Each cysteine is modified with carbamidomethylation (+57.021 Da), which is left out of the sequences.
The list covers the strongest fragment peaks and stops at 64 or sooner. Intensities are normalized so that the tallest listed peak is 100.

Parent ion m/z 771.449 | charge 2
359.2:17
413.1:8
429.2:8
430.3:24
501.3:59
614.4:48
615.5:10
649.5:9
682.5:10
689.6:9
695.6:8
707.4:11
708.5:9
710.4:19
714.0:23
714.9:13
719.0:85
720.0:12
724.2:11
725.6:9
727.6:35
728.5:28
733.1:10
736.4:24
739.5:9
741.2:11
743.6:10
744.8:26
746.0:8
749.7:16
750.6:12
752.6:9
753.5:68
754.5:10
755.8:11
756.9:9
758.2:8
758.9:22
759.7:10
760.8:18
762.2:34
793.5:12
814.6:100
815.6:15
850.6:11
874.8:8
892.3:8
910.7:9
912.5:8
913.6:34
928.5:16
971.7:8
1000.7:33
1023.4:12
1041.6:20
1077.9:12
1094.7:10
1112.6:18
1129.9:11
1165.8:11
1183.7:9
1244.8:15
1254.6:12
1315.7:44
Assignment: LIADESVSLLAAALR - 0.99
PTMs: none | Cleavages seen: 11 of 14 | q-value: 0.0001 | Protein: Monofunctional C1-tetrahydrofolate synthase, mitochondrial (Mthfd1l, B2GUZ3) | Neutral mass: 1540.883 Da | Order not fixed by the main ion series: D4-E5, L14-R15
Identified fragments: [(359.2, "y(3)"), (430.3, "y(4)"), (501.3, "y(5)"), (614.4, "y(6)"), (615.5, "y(6) iso1"), (710.4, "b(7)-H2O"), (727.6, "y(7)"), (762.2, "precursor-H2O^2"), (814.6, "y(8)"), (815.6, "y(8) iso1"), (913.6, "y(9)"), (928.5, "b(9)"), (1000.7, "y(10)"), (1041.6, "b(10)"), (1094.7, "b(11)-H2O"), (1112.6, "b(11)"), (1165.8, "b(12)-H2O"), (1183.7, "b(12)"), (1244.8, "y(12)"), (1254.6, "b(13)"), (1315.7, "y(13)")]

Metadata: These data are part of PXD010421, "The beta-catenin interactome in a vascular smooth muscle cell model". Species sampled: Rattus norvegicus. Recorded for this sample: strain: A10 (ATCC CRL-1476); material: aortic vascular smooth muscle cells; medium: high glucose DMEM with 10% fetal bovine serum; treatment: anti-beta-catenin antibody pull-down; extract: immunoprecipitate eluate. The proteins were cleaved with trypsin. These are CID spectra acquired on LTQ Orbitrap Elite. Fragment tolerance: 0.5 m/z.